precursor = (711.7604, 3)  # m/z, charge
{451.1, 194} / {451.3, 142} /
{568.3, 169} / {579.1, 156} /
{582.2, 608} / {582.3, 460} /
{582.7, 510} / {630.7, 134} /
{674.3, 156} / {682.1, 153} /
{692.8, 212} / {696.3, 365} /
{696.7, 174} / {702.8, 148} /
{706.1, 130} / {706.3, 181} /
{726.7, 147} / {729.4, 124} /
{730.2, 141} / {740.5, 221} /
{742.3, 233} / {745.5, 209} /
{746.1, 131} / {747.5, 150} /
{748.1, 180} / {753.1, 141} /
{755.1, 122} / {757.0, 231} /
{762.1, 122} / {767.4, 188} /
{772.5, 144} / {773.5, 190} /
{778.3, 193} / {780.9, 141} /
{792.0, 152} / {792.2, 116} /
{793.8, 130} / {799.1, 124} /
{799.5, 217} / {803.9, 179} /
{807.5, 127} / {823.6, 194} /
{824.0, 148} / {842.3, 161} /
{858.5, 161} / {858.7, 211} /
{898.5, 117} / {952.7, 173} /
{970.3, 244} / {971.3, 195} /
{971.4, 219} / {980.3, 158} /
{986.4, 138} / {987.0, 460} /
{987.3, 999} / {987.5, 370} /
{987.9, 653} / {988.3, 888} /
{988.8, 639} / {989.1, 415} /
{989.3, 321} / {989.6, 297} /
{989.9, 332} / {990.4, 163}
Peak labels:
ion	m/z
y1	451.1
b5^2	582.2
b7^2	696.3
y3	742.3
b8^2	778.3
y9^2	858.7
Proposed peptides: {"[TMTpro]-LAQK[TMTpro]NPMYQK[TMTpro]": "very likely, 90%"}
Modifications: a TMTpro tag on the N-terminus, a TMTpro tag on K4 and a TMTpro tag on K10; Formula: C78[13C]21H164N18[15N]6O24S; Calculated mass: 2132.2598 Da; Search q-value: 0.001; Source protein: Splicing factor, proline- and glutamine-rich (SFPQ, P23246); Protein positions: 463-472; Protein's organism: Homo sapiens; Observed mass: 2132.259 Da

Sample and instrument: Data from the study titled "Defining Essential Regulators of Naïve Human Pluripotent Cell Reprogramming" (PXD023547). The biological material was derived from Homo sapiens. Recorded for this sample: material: pluripotent stem cell chromatin; extract: anti-PCGF3+5 chromatin immunoprecipitation (RIME). The enzyme used for digestion was trypsin. The peptide ions were fragmented by CID; the mass spectrometer was Orbitrap Fusion Lumos. Fragment masses are of low resolution, good to about 0.5 m/z.